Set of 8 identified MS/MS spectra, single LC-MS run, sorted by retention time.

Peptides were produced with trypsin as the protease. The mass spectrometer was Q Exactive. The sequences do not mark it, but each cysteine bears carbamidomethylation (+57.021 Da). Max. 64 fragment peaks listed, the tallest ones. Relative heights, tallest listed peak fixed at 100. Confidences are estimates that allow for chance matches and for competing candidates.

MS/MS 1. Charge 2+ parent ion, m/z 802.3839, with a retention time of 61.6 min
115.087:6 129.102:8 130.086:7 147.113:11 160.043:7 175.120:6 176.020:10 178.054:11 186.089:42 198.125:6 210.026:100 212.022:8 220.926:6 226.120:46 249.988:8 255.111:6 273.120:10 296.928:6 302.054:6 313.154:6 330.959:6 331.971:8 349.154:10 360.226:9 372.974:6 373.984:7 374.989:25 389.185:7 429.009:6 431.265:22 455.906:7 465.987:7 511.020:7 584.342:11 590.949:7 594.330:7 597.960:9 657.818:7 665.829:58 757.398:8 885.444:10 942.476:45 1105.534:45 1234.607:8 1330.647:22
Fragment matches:
129.102	y1-H2O
130.086	y1-NH3
147.113	y1
186.089	b2
198.125	internal-PQ-CO
226.120	internal-PQ
255.111	b3-H2O
273.120	b3
313.154	internal-SPQ
349.154	internal-QYG
360.226	y3
389.185	internal-PQY
431.265	y4
594.330	y5
665.829	y11^2+
757.398	y6
885.444	y7
942.476	y8
1105.534	y9
1330.647	y11
Sequence: ANSPQYGQYYANVK isolated at M+1 [confident, 99%]
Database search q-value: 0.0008

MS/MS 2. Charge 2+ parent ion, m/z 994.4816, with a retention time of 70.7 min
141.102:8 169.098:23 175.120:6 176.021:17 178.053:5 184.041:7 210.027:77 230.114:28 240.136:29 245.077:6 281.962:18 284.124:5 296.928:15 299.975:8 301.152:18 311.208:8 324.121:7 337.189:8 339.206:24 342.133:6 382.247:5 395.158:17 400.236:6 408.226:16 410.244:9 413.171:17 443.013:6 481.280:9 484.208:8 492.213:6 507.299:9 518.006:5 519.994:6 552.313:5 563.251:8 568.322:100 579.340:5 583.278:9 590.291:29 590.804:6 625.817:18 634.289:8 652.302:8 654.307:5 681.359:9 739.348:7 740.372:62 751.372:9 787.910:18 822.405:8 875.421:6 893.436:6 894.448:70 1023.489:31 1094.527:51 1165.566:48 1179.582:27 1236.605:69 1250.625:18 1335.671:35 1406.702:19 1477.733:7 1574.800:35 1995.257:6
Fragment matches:
141.102	internal-PA-CO
169.098	internal-PA
175.120	y1
240.136	internal-APA
245.077	b2
284.124	internal-DPA
324.121	b3-H2O
337.189	internal-PAPA
339.206	internal-PAAV
342.133	b3
395.158	b4-H2O
400.236	y3
408.226	internal-PAPAA
410.244	internal-PAAVA
413.171	b4
481.280	internal-PAAVAA
492.213	b5-H2O
507.299	internal-PAPAAV
563.251	b6-H2O
568.322	y5
583.278	y11^2+
634.289	b7-H2O
652.302	b7
751.372	b8
787.910	y16^2+
822.405	b9
875.421	b10-H2O
893.436	b10
894.448	y8
1023.489	y9
1094.527	y10
1165.566	y11
1236.605	y12
1335.671	y13
1406.702	y14
1477.733	y15
1574.800	y16
Sequence: EDPAPAAVAAAEPNDPAPQR isolated at M+1 [confident, 99%]
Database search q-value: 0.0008

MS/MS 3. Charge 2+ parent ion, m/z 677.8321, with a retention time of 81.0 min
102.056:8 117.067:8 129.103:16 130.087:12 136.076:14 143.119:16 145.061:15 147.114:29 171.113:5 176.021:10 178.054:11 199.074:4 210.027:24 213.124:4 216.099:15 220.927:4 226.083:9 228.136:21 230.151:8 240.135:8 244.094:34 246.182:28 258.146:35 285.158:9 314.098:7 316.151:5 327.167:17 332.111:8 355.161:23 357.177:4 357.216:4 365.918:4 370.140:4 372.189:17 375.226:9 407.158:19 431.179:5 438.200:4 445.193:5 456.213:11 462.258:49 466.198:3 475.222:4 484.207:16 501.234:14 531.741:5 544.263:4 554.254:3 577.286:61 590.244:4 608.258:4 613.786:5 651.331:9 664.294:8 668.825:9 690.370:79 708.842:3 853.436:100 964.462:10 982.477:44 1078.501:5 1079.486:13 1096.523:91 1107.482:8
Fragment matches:
102.056	E immonium
117.067	a2
129.103	y1-H2O
130.087	y1-NH3
136.076	Y immonium
143.119	internal-GI-CO
145.061	b2
147.114	y1
171.113	internal-GI
216.099	internal-NE-CO
226.083	internal-NE-H2O
228.136	internal-IN
230.151	a3
240.135	b3-H2O
244.094	internal-NE
246.182	y2
258.146	b3
285.158	internal-GIN
314.098	internal-DSE-H2O
316.151	internal-IDS
332.111	internal-DSE
355.161	b4-NH3
357.177	internal-INE
357.216	y3-H2O
372.189	b4
375.226	y3
407.158	internal-NEY
431.179	internal-DSEV
445.193	internal-IDSE
462.258	y4
484.207	b5-NH3
501.234	b5
577.286	y5
664.294	b6
668.825	parent-NH3^2+
690.370	y6
853.436	y7
964.462	y8-H2O
982.477	y8
1078.501	y9-H2O
1079.486	y9-NH3
1096.523	y9
Sequence: SGINEYIDSEVK isolated at M+1 [confident, 99%]
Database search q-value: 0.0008

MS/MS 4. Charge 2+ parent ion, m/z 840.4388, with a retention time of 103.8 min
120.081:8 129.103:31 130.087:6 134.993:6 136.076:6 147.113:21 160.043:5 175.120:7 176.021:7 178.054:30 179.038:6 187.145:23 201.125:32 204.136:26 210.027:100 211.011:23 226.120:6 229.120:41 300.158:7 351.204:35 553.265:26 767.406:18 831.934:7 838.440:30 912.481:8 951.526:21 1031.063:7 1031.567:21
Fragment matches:
120.081	F immonium
129.103	y1-H2O
130.087	y1-NH3
147.113	y1
201.125	a2
204.136	y2
229.120	b2
300.158	b3
351.204	y3
553.265	y5
767.406	y7
838.440	y8
912.481	b9
951.526	y9
Sequence: DLADANKLATLSDFGK isolated at M+1 [confident, 99%]
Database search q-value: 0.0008

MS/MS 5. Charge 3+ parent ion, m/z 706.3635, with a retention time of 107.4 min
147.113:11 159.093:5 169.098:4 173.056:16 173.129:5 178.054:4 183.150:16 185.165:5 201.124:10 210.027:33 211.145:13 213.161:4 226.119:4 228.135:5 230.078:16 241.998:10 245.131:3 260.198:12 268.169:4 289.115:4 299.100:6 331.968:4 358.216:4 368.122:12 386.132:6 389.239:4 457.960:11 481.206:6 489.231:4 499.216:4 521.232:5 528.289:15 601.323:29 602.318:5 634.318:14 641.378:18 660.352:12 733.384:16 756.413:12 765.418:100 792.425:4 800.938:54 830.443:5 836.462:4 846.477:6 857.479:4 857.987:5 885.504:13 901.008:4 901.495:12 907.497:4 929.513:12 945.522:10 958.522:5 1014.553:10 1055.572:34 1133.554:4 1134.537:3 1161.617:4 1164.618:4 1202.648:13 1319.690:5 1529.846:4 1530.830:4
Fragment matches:
147.113	y1
169.098	internal-AP
173.056	b2
173.129	internal-SL-CO
183.150	internal-PL-CO
201.124	internal-SL
211.145	internal-PL
230.078	b3
260.198	y2
268.169	internal-PLG
289.115	internal-GGSS
299.100	b4-H2O
386.132	b5-H2O
389.239	y3
499.216	b6-H2O
601.323	y5
660.352	y12^2+
756.413	y14-H2O^2+
765.418	y14^2+
792.425	y15-NH3^2+
800.938	y15^2+
857.479	y16^2+
857.987	y16^2+ 13C
885.504	y8
1014.553	y9
1161.617	y10
1319.690	y12
1529.846	y14
Sequence: N[Deamidated]GGSSLAPLGTFEGKVPDEIK [fairly confident, 90%]

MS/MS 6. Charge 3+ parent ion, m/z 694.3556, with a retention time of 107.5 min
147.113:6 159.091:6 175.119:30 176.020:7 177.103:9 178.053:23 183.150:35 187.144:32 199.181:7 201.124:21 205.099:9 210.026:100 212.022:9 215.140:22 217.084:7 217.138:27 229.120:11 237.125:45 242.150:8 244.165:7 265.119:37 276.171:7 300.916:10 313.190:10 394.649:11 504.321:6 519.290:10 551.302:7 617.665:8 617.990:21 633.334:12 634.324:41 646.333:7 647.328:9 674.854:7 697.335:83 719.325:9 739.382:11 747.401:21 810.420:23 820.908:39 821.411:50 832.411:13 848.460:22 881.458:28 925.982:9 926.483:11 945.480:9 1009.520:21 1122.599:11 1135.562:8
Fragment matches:
175.119	y1
519.290	y5
634.324	y6
719.325	b6
747.401	y7
832.411	b7
848.460	y8
1135.562	y11
Sequence: KQAMEMLLTGETIDATTAR isolated at M+1 [fairly confident, 90%]
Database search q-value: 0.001

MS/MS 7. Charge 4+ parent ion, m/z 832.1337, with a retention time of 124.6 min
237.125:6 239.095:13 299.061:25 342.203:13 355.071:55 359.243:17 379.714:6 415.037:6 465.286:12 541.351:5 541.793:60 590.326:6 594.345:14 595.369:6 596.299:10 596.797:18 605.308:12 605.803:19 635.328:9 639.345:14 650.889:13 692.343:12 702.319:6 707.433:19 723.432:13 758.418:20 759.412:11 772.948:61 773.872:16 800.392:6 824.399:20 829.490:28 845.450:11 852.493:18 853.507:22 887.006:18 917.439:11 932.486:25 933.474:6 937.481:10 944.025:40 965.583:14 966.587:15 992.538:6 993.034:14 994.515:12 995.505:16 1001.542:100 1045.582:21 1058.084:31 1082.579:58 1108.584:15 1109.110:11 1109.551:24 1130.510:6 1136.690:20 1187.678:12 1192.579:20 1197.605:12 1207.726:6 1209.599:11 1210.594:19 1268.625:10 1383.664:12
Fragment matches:
359.243	y3
541.793	y9^2+
595.369	y5
692.343	y12^2+
723.432	y6
773.872	y13^2+
800.392	b8
824.399	y14^2+
917.439	y15^2+
1082.579	y9
1130.510	b11
1197.605	y10
1268.625	y11
1383.664	y12
Sequence: ALGSNLEDWSGMGTAWTYDADPFDQHVAIR isolated at M+2 [fairly confident, 90%]
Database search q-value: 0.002

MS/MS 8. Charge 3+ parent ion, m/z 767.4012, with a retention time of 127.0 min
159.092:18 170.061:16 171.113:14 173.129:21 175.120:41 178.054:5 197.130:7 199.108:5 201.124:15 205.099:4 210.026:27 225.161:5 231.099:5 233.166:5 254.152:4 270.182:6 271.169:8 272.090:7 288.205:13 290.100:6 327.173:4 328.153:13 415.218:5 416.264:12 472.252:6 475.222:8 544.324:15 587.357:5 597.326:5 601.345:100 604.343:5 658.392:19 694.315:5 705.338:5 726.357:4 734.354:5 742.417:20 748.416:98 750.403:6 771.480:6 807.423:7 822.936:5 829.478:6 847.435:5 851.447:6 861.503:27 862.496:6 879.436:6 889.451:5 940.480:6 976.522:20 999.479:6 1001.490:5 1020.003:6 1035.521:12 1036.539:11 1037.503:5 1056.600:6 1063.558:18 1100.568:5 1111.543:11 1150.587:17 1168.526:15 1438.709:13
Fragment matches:
171.113	b2
173.129	internal-LS-CO
175.120	y1
197.130	internal-VP
199.108	internal-PT
201.124	internal-LS
205.099	internal-FG
231.099	internal-TE
254.152	internal-GVP
270.182	b3
272.090	internal-SSD-H2O
288.205	y2
290.100	internal-SSD
328.153	internal-PTE
416.264	y3
475.222	internal-PTEF
544.324	y4
597.326	b6
601.345	y5
748.416	y6
851.447	y15^2+
861.503	y7
976.522	y8
1035.521	b10
1063.558	y9
1150.587	y10
Sequence: LGVPTEFFSGLSSDLFGQQIR isolated at M+2 [confident, 99%]
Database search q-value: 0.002